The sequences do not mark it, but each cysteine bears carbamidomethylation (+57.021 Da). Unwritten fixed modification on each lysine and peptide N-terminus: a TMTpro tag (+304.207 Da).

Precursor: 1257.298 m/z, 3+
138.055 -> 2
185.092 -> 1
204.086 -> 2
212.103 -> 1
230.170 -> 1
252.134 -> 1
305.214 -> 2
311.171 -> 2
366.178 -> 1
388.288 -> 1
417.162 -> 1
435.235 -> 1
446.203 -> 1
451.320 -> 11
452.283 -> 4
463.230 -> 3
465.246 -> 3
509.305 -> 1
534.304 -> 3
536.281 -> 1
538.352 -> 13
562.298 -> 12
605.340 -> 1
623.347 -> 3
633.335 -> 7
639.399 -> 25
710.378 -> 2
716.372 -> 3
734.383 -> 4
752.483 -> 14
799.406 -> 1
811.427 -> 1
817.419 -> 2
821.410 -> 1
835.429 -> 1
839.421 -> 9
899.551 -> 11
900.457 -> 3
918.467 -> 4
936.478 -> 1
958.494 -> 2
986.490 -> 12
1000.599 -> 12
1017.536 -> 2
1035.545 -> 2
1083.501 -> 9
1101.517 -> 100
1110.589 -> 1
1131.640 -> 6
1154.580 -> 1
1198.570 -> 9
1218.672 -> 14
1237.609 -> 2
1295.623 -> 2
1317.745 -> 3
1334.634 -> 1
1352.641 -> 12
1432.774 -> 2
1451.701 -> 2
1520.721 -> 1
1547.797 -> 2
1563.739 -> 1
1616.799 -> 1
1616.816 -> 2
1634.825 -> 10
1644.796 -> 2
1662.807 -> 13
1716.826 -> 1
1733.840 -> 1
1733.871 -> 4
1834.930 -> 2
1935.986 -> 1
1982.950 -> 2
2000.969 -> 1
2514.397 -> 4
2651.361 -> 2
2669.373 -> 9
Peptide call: FGNSEFDPPGPNVATTTVSDDVSMTFITSK - 99%
Calculated monoisotopic mass: 3768.8690 Da
Share of listed intensity explained: 86%
Cleavages seen: 27 of 29
Protein's organism: Rattus norvegicus
Precursor neutral mass: 3768.872 Da
Explained peaks: 212.103 [internal PN]; 252.134 [internal PPG]; 305.214 [cleaved tag]; 311.171 [internal PNV]; 366.178 [internal PGPN]; 417.162 [internal VSDD]; 451.320 [y_1]; 452.283 [b_1]; 463.230 [internal PPGPN]; 465.246 [internal PGPNV]; 509.305 [b_2]; 536.281 [internal PGPNVA]; 538.352 [y_2]; 562.298 [internal PPGPNV]; 605.340 [b_3-H2O]; 623.347 [b_3]; 639.399 [y_3]; 710.378 [b_4]; 752.483 [y_4]; 811.427 [a_5]; 821.410 [b_5-H2O]; 839.421 [b_5]; 899.551 [y_5]; 958.494 [a_6]; 986.490 [b_6]; 1000.599 [y_6]; 1083.501 [b_7-H2O]; 1101.517 [b_7]; 1131.640 [y_7]; 1198.570 [b_8]; 1218.672 [y_8]; 1295.623 [b_9]; 1317.745 [y_9]; 1334.634 [b_10-H2O]; 1352.641 [b_10]; 1432.774 [y_10]; 1547.797 [y_11]; 1563.739 [b_12]; 1616.816 [y_12-H2O]; 1634.825 [y_12]; 1644.796 [b_13-H2O]; 1662.807 [b_13]; 1716.826 [b_14-NH3]; 1733.840 [b_14]; 1834.930 [y_14]; 1935.986 [y_15]; 2651.361 [y_23-H2O]; 2669.373 [y_23]

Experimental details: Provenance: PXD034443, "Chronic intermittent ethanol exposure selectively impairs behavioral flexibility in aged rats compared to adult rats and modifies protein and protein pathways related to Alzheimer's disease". Sample origin: Rattus norvegicus. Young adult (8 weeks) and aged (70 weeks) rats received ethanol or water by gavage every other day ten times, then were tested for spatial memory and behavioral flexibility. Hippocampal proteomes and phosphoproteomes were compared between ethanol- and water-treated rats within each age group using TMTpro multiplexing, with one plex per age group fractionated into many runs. Sample conditions: material: hippocampus; time: aged (70 weeks old at start); tmt mix: ethanol gavage and water gavage rats; fraction: 1. The sample was digested using trypsin. Tandem mass spectra were obtained on Q Exactive HF.